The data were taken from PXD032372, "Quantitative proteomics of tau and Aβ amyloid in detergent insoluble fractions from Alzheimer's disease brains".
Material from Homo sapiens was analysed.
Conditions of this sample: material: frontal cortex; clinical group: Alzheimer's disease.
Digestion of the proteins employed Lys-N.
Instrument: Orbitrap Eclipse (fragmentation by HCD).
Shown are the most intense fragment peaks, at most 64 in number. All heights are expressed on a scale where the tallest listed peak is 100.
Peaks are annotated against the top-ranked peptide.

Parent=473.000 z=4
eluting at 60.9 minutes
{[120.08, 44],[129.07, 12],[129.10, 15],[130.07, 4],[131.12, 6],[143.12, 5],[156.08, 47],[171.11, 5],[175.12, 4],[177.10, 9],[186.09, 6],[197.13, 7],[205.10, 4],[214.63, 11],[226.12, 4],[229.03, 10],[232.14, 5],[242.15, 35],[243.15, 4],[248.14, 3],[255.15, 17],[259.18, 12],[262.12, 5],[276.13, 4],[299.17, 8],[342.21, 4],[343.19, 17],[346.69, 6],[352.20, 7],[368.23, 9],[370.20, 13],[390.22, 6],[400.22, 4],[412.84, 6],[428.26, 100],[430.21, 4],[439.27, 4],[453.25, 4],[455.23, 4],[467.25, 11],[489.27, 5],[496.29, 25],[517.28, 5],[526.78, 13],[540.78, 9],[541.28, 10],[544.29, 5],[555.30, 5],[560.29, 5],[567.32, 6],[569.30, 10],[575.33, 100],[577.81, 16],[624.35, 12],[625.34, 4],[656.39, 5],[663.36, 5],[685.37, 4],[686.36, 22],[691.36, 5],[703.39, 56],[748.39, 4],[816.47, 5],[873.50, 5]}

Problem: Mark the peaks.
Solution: 156.08 y1 +H | 255.15 y2 +V | 368.23 y3 +L | 439.27 y4 +A | 496.29 y5 +G | 567.32 y6 +A | 624.35 y7 +G | 243.15 b2 +KN | 544.29 b5 +FGP | 467.25 b9^2 | 540.78 b10^2 +F | 569.30 b11^2 +G | 226.12 b2-NH3 | 430.21 b4-NH3 | 560.29 b11-H2O^2 | 186.09 int. GAG | 242.15 int. GAL | 262.12 int. GFG | 120.08 imm. F | 541.28 b10^2 13C

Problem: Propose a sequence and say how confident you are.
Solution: KNFGPKGFGFGQGAGALVH
Match probability: 0.99

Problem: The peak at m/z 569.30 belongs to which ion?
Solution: m/z 569.30 corresponds to b11^2, i.e. the first 11 residues (KNFGPKGFGFG), charge 2+.

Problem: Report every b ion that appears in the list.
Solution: b2, b5, b9, b10 and b11.